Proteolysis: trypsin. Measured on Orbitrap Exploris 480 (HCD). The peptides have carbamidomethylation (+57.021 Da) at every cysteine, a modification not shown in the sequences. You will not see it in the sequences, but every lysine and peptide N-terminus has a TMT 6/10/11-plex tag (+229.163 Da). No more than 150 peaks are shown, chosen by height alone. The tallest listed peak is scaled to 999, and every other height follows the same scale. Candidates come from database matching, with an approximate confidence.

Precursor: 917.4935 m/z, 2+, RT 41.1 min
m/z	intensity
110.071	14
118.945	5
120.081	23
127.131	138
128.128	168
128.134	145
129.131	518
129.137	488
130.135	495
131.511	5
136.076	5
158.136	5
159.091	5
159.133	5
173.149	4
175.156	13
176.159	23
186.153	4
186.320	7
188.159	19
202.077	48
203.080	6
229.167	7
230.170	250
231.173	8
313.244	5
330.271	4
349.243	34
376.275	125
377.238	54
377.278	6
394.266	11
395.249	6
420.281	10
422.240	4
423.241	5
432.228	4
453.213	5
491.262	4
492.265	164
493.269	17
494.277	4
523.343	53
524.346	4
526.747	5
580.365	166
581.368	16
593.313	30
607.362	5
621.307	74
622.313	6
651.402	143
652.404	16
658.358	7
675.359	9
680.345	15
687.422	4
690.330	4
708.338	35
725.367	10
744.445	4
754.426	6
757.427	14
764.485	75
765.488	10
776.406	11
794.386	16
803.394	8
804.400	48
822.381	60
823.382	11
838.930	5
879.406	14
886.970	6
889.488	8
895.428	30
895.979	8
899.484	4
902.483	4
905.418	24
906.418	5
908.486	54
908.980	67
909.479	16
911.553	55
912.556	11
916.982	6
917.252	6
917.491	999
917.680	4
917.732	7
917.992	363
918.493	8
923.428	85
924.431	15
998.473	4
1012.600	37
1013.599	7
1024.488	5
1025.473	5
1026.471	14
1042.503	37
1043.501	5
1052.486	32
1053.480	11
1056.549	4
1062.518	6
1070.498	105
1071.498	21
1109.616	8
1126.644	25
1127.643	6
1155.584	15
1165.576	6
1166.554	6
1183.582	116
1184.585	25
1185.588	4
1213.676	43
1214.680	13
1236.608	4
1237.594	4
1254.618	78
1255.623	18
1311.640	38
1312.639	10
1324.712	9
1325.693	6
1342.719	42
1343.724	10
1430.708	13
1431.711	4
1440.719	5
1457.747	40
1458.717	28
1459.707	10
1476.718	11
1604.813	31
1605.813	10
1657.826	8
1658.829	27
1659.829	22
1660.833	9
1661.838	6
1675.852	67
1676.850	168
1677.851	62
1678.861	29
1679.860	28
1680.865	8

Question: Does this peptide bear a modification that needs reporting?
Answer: Nope.

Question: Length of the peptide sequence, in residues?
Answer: The peptide has 12 residues.

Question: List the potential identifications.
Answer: FDESNTFLAGFK
Reliability: firm, 99%

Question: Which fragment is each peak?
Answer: precursor^2 = 917.491, reporter = 129.131, reporter = 130.135, reporter = 129.137, precursor^2 M+1 = 917.992, whole tag = 230.170, reporter = 128.128, y3 = 580.365, b2 = 492.265, reporter = 128.134, y4 = 651.402, reporter = 127.131, y1 = 376.275, b8 = 1183.582, b7 = 1070.498, b6 = 923.428, b9 = 1254.618, y5 = 764.485, b3 = 621.307, precursor-NH3^2 = 908.980, b5 = 822.381, y6 = 911.553, precursor-H2O^2 = 908.486, b1 = 377.238, y2 = 523.343, y9 = 1213.676, y10 = 1342.719, y11 = 1457.747, b10 = 1311.640, y7 = 1012.600, a7 = 1042.503, b4 = 708.338, a1 = 349.243, b7-H2O = 1052.486, a6 = 895.428, a3 = 593.313, b11 = 1458.717, y8 = 1126.644, b8 M+1 = 1184.585, b6-H2O = 905.418, immonium F = 120.081, b7 M+1 = 1071.498, b9 M+1 = 1255.623, b2 M+1 = 493.269, y4 M+1 = 652.404, a5 = 794.386, precursor-NH3^2 M+1 = 909.479, y3 M+1 = 581.368, a4 = 680.345, b6 M+1 = 924.431, a8 = 1155.584, a11 = 1430.708, y9 M+1 = 1214.680, y6 M+1 = 912.556, b7-H2O M+1 = 1053.480, b5 M+1 = 823.382, b10 M+1 = 1312.639, y10 M+1 = 1343.724, y5 M+1 = 765.488, y10-H2O = 1324.712, precursor^2 M+2 = 918.493, y8-NH3 = 1109.616, whole tag M+1 = 231.173, y7 M+1 = 1013.599, b8-H2O = 1165.576, b3 M+1 = 622.313, y10-NH3 = 1325.693, y8 M+1 = 1127.643, y1 M+1 = 377.278, b8-NH3 = 1166.554, a7 M+1 = 1043.501, b6-H2O M+1 = 906.418, a11 M+1 = 1431.711, b9-H2O = 1236.608, y2 M+1 = 524.346, b8 M+2 = 1185.588, b2 M+2 = 494.277, b4-H2O = 690.330, b9-NH3 = 1237.594

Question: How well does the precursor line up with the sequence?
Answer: Referenced to the computed m/z of 917.4930, the error is +0.5 ppm.